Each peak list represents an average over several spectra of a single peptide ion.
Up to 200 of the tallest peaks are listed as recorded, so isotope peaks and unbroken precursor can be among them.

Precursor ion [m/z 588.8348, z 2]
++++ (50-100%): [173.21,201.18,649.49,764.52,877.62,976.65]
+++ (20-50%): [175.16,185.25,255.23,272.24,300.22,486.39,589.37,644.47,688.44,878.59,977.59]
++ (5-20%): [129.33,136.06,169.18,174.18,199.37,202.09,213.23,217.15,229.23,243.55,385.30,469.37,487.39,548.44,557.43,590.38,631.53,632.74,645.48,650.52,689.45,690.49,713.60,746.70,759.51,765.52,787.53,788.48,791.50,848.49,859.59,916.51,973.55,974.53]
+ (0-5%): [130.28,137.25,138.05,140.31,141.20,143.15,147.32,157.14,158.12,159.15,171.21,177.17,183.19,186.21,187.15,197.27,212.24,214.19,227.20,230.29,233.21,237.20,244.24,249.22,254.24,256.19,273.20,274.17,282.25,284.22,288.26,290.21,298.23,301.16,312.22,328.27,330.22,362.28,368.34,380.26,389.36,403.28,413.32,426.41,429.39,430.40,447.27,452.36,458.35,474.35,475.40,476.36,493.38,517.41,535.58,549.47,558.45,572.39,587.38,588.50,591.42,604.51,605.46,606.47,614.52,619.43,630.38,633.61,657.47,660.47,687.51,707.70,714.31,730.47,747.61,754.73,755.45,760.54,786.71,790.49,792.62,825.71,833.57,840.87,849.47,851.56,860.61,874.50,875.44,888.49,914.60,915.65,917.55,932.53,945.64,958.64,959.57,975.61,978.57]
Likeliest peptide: SLVLDTYLPR [99%]
PTMs: none | Bonds covered: 8 of 9 | Order taken from the database: S1-L2
Ion assignments:
877.62	y7
173.21	a2
201.18	b2
764.52	y6
649.49	y5
976.65	y8
175.16	y1
878.59	y7 13C
300.22	b3
255.23	y2-NH3
272.24	y2
977.59	y8 13C
765.52	y6 13C
548.44	y4
650.52	y5 13C
385.30	y3
136.06	Y immonium
859.59	y7-H2O
368.34	y3-NH3
958.64	y8-H2O
413.32	b4
282.25	b3-H2O
183.19	b2-H2O
549.47	y4 13C

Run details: Sampled organism(s): Zea mays. Fragmentation was done with HCD. The fragment scans are low resolution (about ±0.5 m/z).